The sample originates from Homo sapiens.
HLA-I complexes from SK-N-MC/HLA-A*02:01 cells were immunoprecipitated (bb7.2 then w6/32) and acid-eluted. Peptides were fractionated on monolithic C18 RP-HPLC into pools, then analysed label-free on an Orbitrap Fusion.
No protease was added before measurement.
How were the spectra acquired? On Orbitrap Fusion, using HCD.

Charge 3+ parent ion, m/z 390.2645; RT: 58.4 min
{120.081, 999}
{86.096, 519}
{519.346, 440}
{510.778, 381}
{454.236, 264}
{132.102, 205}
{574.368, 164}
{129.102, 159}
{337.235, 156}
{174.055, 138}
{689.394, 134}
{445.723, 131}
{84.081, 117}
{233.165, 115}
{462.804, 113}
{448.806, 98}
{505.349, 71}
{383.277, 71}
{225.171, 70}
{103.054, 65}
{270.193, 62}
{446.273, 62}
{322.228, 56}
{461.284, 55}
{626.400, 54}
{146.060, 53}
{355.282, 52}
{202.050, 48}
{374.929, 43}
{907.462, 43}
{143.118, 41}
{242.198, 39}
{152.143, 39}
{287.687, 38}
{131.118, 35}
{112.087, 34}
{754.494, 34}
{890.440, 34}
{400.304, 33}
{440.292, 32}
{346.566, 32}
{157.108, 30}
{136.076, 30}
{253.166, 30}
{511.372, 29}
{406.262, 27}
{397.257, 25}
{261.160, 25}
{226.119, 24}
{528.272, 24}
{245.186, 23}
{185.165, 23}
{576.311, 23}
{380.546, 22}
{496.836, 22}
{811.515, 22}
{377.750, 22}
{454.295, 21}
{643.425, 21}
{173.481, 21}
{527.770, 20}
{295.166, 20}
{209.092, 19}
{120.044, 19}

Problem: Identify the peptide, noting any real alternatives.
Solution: RLLKDKGLLL (confidence 0.99)

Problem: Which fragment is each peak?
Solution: y1 (132.102), y2 (245.186), b2 (270.193), b3 (383.277), b4 (511.372), b5 (626.400), b6 (754.494), b6^2 (377.750), b7 (811.515), b7^2 (406.262), b8^2 (462.804), b9^2 (519.346), b2-17 (253.166), b7-18^2 (397.257), b8-17^2 (454.295), a2 (242.198), a3 (355.282), Imm-K-17 (84.081), Imm-L/I (86.096), Imm-R-17 (112.087)

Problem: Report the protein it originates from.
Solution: NAD-dependent protein deacetylase sirtuin-2 (SIRT2, Q8IXJ6), residues 153 to 162.

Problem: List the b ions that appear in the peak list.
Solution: b2, b3, b4, b5, b6, b7, b8 and b9.

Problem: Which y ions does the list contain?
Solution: y1 and y2.

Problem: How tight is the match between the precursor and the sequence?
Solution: The error is +1.1 ppm relative to the theoretical m/z of 390.2641.